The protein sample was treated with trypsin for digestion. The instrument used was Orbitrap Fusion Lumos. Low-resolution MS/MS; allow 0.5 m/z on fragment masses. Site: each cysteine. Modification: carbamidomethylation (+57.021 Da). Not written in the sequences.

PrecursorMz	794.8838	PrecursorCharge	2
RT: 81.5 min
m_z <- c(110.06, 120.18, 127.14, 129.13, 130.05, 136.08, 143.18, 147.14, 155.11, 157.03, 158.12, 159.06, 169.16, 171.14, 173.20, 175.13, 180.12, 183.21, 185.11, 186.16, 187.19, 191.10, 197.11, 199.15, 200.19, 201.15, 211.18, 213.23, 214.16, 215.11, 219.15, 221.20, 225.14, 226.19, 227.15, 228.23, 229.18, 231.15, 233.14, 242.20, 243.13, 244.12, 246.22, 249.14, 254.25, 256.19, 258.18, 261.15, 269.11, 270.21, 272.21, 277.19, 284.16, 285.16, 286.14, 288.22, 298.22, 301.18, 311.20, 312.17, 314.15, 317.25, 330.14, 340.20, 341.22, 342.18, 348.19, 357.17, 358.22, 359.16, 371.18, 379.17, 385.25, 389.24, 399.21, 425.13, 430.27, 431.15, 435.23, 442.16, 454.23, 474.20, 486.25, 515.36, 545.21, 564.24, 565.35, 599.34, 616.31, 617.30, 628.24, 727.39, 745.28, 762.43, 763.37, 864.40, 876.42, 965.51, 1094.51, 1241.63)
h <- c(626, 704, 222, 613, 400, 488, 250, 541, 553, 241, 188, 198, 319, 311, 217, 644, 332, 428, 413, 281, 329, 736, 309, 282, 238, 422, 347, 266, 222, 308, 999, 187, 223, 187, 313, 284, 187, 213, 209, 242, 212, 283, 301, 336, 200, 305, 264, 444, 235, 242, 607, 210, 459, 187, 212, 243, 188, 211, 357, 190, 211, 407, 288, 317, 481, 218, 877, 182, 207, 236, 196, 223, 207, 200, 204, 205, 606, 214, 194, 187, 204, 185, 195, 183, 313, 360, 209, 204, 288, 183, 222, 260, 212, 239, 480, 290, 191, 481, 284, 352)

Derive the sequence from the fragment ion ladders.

Neutral mass 1587.753 Da (precursor m/z 794.8838, 2+).

Beginning at water plus a proton (19.018), read the y ions from the C-terminus:
y1 147.14: +128.12 = K/Q
y3 317.25: +170.11 = a gap consistent with A + V, or G + L/I
y4 430.27: +113.02 = L/I
y5 545.21: +114.94 = D
y6 616.31: +71.10 = A
y7 763.37: +147.06 = F
y8 864.40: +101.03 = T
y9 965.51: +101.11 = T
y10 1094.51: +129.00 = E
y11 1241.63: +147.12 = F
From the final y ion to the full peptide (MH+): 347.13 = a gap of unknown composition

b series (read from the N-terminus; start 1.007, a proton):
b2 219.15: +218.14 = a gap consistent with A + F, or A + M(+15.99), or M + S
b3 348.19: +129.04 = E

From these steps alone: {218.14}EFETTFADL{170.11}(K/Q). L is written for L/I.

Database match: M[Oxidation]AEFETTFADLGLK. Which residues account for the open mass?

M[Oxidation]A weighs 218.073, for the gap of 218.14.
GL weighs 170.106, for the gap of 170.11.
Its calculated mass is 1587.749 Da, and the precursor gives 1587.753.

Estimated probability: 99%
Identified fragments:
147.14	y1
317.25	y3
430.27	y4
545.21	y5
616.31	y6
763.37	y7
864.40	y8
965.51	y9
1094.51	y10
1241.63	y11
219.15	b2
348.19	b3
129.13	y1-18
242.20	y2-18
599.34	y6-17
201.15	b2-18
330.14	b3-18
191.10	a2
120.18	immonium F
431.15	y4 M+1